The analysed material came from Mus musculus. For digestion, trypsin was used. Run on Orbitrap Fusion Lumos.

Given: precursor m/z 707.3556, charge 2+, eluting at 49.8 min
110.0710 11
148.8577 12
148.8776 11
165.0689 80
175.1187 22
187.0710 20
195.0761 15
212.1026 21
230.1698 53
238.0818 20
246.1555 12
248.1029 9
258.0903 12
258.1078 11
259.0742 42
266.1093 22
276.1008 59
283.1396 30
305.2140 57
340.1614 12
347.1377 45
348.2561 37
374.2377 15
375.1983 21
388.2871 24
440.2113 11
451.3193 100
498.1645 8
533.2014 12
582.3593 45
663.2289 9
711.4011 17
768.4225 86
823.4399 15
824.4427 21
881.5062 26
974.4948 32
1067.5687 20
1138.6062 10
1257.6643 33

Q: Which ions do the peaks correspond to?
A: 451.3193 (y1); 582.3593 (y2); 711.4011 (y3); 768.4225 (y4); 881.5062 (y5); 1067.5687 (y7); 1138.6062 (y8); 276.1008 (b2); 347.1377 (b3); 533.2014 (b5); 212.1026 (b2-CH4SO); 258.0903 (b2-H2O); 259.0742 (b2-NH3); 283.1396 (b3-CH4SO); 340.1614 (b4-CH4SO); 248.1029 (a2); 187.0710 (GE internal); 258.1078 (AGE internal); 305.2140 (tag ion)

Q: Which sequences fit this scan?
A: M[+15.9949]QAGEIGEMK[+304.2071] (very high, 99%)

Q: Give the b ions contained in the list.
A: b2, b3 and b5.

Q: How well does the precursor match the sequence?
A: That is an error of +0.2 ppm, since the calculated m/z is 707.3555.